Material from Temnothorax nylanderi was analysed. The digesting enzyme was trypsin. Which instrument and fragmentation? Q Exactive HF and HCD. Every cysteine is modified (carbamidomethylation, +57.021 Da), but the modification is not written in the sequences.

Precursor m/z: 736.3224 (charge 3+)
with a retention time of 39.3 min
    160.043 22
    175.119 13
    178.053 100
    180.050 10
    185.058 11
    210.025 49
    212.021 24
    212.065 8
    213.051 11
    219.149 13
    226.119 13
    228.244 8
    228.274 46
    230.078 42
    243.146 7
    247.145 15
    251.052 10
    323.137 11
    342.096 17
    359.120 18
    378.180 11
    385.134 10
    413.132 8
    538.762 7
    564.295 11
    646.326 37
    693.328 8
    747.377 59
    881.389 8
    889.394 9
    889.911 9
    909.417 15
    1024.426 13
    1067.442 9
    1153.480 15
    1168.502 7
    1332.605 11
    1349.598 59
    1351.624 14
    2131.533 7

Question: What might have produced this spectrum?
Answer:
#1 DNEAADNKPVEDSEENQFR (99%)

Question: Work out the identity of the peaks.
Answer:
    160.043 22 ?
    175.119 13 y1+
    178.053 100 ?
    180.050 10 ?
    185.058 11 ?
    210.025 49 ?
    212.021 24 ?
    212.065 8 b2-H2O+
    213.051 11 b2-NH3+
    219.149 13 ?
    226.119 13 ?
    228.244 8 ?
    228.274 46 ?
    230.078 42 b2+
    243.146 7 ?
    247.145 15 ?
    251.052 10 ?
    323.137 11 ?
    342.096 17 b3-NH3+
    359.120 18 b3+
    378.180 11 ?
    385.134 10 ?
    413.132 8 b4-NH3+
    538.762 7 ?
    564.295 11 y4+
    646.326 37 ?
    693.328 8 y5+
    747.377 59 ?
    881.389 8 ?
    889.394 9 y15++
    889.911 9 ?
    909.417 15 y7+
    1024.426 13 y8+
    1067.442 9 ?
    1153.480 15 y9+
    1168.502 7 ?
    1332.605 11 ?
    1349.598 59 y11+
    1351.624 14 ?
    2131.533 7 ?

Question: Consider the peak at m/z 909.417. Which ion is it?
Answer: The peak at m/z 909.417 belongs to y7+, i.e. the last 7 residues (SEENQFR), charge 1+.

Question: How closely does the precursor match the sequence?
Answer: +2.0 ppm, based on a calculated m/z of 736.3210.

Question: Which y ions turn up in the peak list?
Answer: y1, y4, y5, y7, y8, y9, y11 and y15.

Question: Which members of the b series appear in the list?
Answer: b2 and b3.